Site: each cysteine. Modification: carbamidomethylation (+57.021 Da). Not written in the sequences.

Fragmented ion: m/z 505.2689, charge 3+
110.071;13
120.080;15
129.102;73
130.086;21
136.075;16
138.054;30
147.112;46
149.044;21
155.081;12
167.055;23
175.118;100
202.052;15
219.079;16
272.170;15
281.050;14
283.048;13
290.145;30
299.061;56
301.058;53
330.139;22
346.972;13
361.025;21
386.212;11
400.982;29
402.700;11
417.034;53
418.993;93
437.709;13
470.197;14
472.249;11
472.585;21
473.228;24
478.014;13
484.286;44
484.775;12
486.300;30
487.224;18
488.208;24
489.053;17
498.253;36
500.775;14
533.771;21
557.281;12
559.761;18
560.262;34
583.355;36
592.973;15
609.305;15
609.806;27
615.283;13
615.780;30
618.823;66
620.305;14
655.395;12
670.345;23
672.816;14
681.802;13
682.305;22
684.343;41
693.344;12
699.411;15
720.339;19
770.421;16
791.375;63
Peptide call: GRREPVGQDALGMK
Estimated probability: 90%
Next best: n/a
Modifications: none; Chemical formula: C62H108N22O20S; Error: +1.2 ppm; Explained intensity: 18%; Bond coverage: 4 of 13; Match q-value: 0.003; Protein match: Neurogenic locus notch homolog protein 3 (NOTCH3, Q9UM47); Location: 1692-1705; Taxon: Homo sapiens; Neutral mass: 1512.785 Da; Order taken from the database: G1-D9, L11-G12
Identified fragments: 129.102 [y1-H2O] | 130.086 [y1-NH3] | 147.112 [y1] | 498.253 [b9^2+] | 533.771 [b10^2+] | 618.823 [b12^2+] | 684.343 [b13^2+]

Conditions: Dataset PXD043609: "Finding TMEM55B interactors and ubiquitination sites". The biological source of the sample is Homo sapiens. Recorded for this sample: strain: U2OS; material: cells; genotype: overexpression of TMEM55B-GFP; extract: GFP immunoprecipitation, gel bands. The protease here was trypsin. How were the spectra acquired? On Orbitrap Fusion Lumos, using HCD.